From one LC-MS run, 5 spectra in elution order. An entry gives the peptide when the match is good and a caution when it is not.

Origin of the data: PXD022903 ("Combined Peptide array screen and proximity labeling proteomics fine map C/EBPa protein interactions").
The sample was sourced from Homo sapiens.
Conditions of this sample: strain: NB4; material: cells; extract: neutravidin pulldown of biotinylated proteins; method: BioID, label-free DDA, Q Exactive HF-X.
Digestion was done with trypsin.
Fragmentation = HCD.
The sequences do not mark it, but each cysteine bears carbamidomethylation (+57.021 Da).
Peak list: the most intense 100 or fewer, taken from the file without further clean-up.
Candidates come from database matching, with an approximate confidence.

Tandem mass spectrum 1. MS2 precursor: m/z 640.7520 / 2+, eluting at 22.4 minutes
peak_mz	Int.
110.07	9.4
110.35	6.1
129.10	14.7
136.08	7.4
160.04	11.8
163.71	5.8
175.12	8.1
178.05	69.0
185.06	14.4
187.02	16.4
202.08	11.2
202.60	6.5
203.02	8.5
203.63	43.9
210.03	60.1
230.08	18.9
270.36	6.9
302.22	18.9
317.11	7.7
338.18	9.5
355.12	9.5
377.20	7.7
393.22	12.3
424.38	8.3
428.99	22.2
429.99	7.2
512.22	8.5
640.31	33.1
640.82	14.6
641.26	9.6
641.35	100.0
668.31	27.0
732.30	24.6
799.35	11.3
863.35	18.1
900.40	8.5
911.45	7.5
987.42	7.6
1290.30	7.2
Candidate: DNSTMGYMM(diox)AK
Reliability: about even
Other candidates: DNSTMGYM(diox)MAK [less likely]
Fragment annotation under the best match: 732.30 = y6; 230.08 = b2; 863.35 = y7; 129.10 = y1-H2O; 202.08 = a2; 512.22 = y4; 317.11 = b3; 136.08 = imm Y

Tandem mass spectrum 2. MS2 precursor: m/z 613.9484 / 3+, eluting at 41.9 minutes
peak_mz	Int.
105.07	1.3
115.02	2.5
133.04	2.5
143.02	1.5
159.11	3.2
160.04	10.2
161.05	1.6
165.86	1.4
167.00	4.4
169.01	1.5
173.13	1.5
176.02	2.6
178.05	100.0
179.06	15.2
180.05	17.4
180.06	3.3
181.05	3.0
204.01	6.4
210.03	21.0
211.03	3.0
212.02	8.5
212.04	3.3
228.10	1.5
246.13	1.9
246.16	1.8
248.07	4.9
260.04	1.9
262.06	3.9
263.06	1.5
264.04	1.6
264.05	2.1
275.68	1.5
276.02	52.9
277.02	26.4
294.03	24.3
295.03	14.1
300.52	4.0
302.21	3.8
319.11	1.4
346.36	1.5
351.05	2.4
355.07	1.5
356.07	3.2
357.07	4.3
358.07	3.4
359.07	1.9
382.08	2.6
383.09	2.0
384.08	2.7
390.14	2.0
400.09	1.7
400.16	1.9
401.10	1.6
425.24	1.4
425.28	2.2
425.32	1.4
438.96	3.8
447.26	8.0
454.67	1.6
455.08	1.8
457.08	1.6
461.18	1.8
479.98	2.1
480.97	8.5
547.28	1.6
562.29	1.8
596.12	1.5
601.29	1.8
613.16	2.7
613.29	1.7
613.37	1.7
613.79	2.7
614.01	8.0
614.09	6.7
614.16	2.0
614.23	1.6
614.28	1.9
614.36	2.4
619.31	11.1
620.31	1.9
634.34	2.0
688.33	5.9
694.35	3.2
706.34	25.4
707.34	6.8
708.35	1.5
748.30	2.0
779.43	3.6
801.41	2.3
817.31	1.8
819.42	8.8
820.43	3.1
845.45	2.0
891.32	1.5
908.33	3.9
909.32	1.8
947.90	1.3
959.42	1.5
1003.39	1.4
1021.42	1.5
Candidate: MRDSQ(deam)ECILTETEAR
Reliability: about even
Other candidates: none found
Fragment annotation: 706.34 = y6; 819.42 = y7; 707.34 = y6 iso1; 688.33 = y6-H2O; 908.33 = b7; 820.43 = y7 iso1; 133.04 = imm C(cam); 801.41 = y7-H2O; 748.30 = b6; 909.32 = b7 iso1; 246.16 = y2; 454.67 = b7^2; 1021.42 = b8; 708.35 = y6 iso2; 1003.39 = b8-H2O

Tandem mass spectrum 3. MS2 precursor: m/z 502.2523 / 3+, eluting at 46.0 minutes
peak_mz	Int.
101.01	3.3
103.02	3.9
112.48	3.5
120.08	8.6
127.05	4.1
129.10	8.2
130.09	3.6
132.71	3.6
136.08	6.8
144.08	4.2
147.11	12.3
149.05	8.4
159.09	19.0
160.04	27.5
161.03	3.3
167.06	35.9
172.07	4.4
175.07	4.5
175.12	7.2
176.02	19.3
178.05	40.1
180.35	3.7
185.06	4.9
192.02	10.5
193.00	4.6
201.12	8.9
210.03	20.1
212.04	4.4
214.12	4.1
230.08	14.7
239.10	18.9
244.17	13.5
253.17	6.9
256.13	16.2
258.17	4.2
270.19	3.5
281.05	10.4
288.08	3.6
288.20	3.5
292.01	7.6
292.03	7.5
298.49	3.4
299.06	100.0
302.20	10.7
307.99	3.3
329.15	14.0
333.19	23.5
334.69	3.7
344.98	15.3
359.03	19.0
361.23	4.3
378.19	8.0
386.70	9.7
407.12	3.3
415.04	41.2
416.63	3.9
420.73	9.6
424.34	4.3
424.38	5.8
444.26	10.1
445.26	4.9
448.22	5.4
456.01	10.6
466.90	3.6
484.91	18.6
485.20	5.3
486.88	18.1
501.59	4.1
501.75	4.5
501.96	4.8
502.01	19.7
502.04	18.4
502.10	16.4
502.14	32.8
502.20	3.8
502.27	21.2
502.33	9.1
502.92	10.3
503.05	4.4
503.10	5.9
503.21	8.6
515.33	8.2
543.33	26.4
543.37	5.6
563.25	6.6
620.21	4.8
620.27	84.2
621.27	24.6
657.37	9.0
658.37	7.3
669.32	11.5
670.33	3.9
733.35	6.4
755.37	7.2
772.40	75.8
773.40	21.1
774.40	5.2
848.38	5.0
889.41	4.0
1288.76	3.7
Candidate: LRSSVNDIGDDWK
Reliability: almost certain
Other candidates: none found
Precursor mass error: +2.2 ppm
From protein: Avidin (AVD, P02701)
Fragment annotation: 620.27 = y5; 772.40 = b7; 543.33 = b5; 621.27 = y5 iso1; 333.19 = y2; 773.40 = b7 iso1; 159.09 = imm W; 329.15 = VND internal; 147.11 = y1; 444.26 = b4; 386.70 = b7^2; 657.37 = b6; 515.33 = a5; 129.10 = y1-H2O; 378.19 = b7-NH3^2; 658.37 = b6 iso1; 755.37 = b7-NH3; 253.17 = b2-NH3; 563.25 = y4; 733.35 = y6; 448.22 = y3; 774.40 = b7 iso2; 848.38 = y7; 445.26 = b4 iso1; 214.12 = b4-NH3^2; 288.08 = GDD internal; 130.09 = y1-NH3; 270.19 = b2

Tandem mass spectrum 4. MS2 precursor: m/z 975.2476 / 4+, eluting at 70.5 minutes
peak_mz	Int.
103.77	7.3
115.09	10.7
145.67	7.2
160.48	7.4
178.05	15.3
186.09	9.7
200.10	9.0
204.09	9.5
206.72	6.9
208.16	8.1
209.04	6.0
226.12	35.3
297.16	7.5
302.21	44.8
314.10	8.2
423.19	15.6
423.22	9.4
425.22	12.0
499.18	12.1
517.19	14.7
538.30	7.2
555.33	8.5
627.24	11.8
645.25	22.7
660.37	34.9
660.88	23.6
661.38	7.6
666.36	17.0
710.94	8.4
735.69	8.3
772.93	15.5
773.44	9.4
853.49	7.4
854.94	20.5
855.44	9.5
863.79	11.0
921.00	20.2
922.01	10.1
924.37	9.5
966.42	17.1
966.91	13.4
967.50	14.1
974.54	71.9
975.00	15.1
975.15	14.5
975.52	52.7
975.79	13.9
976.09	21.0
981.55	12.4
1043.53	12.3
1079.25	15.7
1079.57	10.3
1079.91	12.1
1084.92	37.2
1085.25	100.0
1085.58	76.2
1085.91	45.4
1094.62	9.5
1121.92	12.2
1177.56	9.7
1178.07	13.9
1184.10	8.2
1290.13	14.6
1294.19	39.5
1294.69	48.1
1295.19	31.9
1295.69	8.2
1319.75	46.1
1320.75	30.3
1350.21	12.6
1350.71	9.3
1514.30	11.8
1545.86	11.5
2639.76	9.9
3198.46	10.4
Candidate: GQDSEQPQAQLQPEAQLHAPAQPQPQLQLQLQSHK selected as M+1
Reliability: more likely than not
Other candidates: GQDSEQPQ(deam)AQLQPEAQLHAPAQPQPQLQLQLQSHK [less likely]
Fragment annotation under the best match: 1085.25 = y29^3 iso1; 1085.58 = y29^3 iso2; 1294.69 = y23^2 iso1; 1319.75 = y11; 1085.91 = y29^3 iso3; 1294.19 = y23^2; 1084.92 = y29^3; 660.37 = y11^2; 1295.19 = y23^2 iso2; 1320.75 = y11 iso1; 660.88 = y11^2 iso1; 645.25 = b6; 921.00 = y16^2; 666.36 = PQAQLQ internal; 772.93 = y13^2; 975.00 = parent^4; 517.19 = b5; 981.55 = y8; 499.18 = b5-H2O; 425.22 = QPQA internal; 627.24 = b6-H2O; 1514.30 = y27^2; 186.09 = b2; 924.37 = b9-NH3; 1094.62 = y9; 773.44 = y13^2 iso1; 1295.69 = y23^2 iso3; 661.38 = y11^2 iso2; 297.16 = PQA internal; 853.49 = y7; 538.30 = PQAQL internal

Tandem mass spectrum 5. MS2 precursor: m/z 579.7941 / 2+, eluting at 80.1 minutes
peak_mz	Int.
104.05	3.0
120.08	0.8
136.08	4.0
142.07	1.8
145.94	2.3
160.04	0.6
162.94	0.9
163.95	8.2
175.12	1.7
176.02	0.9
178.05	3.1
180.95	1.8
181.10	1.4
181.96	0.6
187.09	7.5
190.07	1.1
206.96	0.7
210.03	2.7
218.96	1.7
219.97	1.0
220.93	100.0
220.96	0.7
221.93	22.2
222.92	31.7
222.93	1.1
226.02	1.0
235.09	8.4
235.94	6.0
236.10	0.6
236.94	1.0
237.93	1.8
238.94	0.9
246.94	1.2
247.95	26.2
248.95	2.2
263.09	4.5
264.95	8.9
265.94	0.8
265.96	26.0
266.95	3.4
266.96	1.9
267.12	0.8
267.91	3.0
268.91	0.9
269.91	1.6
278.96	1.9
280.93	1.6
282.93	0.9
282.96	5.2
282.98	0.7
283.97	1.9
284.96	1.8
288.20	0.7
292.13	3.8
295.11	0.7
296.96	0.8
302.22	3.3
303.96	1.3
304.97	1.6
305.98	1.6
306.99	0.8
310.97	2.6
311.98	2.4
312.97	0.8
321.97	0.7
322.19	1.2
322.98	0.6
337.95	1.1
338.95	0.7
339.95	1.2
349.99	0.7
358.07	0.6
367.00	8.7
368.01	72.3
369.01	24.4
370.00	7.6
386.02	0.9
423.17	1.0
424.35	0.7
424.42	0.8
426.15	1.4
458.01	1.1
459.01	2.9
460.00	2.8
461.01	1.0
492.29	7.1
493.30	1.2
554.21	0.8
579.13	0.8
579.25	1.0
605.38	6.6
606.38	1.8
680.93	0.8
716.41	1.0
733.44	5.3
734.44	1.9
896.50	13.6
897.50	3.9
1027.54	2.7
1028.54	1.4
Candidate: MMYQIGLFR
Reliability: highly likely
Other candidates: none found
Precursor mass error: +0.9 ppm
From protein: Ovalbumin (SERPINB14, P01012)
Fragment annotation: 896.50 = y7; 235.09 = a2; 492.29 = y4; 605.38 = y5; 733.44 = y6; 263.09 = b2; 136.08 = imm Y; 897.50 = y7 iso1; 104.05 = imm M; 1027.54 = y8; 734.44 = y6 iso1; 606.38 = y5 iso1; 175.12 = y1; 426.15 = b3; 1028.54 = y8 iso1; 493.30 = y4 iso1; 322.19 = y2; 716.41 = y6-NH3; 554.21 = b4; 120.08 = imm F; 236.10 = a2 iso1